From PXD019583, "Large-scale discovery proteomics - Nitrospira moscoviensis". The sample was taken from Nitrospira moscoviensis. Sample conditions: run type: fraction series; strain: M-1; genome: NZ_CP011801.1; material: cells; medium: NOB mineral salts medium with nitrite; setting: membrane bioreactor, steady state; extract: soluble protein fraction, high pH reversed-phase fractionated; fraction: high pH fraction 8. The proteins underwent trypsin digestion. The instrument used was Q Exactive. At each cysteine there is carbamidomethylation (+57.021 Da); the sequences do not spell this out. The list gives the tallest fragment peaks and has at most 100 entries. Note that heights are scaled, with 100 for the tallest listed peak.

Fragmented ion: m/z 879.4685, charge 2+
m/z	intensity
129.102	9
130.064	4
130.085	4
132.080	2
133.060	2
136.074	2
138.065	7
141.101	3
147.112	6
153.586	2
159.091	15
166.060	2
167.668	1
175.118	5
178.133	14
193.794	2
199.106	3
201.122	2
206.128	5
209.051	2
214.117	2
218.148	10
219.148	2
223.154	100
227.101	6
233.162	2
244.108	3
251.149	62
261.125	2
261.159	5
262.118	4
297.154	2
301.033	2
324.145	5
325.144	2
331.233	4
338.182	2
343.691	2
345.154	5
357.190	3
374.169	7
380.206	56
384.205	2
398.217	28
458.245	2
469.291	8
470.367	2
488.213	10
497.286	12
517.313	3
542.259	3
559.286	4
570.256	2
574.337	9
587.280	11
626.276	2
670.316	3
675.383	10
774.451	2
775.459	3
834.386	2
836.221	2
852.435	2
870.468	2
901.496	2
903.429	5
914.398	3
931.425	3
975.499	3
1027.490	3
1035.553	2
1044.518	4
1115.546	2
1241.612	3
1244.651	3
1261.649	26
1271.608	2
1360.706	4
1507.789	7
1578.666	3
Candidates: {"HIFVPEFNVTGWLAK": "confident"}
Mods: none
Chemical formula: C86H124N20O20
Protein's organism: Nitrospira moscoviensis
Order not fixed by the main ion series: H1-I2, P5-E6
Explained peaks: 129.102 y1-H2O, 130.085 y1-NH3, 147.112 y1, 159.091 imm W, 199.106 int(PE-CO), 201.122 y2-NH3, 214.117 int(NV), 218.148 y2, 223.154 a2, 227.101 int(PE), 233.162 int(IF-CO), 244.108 int(GW), 251.149 b2, 261.159 int(IF), 262.118 int(FN), 331.233 y3, 345.154 int(TGW), 357.190 int(GWL), 374.169 int(PEF), 380.206 b3-H2O, 398.217 b3, 469.291 a4, 488.213 int(PEFN), 497.286 b4, 517.313 y4, 574.337 y5, 587.280 int(PEFNV), 675.383 y6, 774.451 y7, 852.435 b7-H2O, 870.468 b7, 1035.553 y9, 1241.612 b11, 1244.651 y11-NH3, 1261.649 y11, 1360.706 y12, 1507.789 y13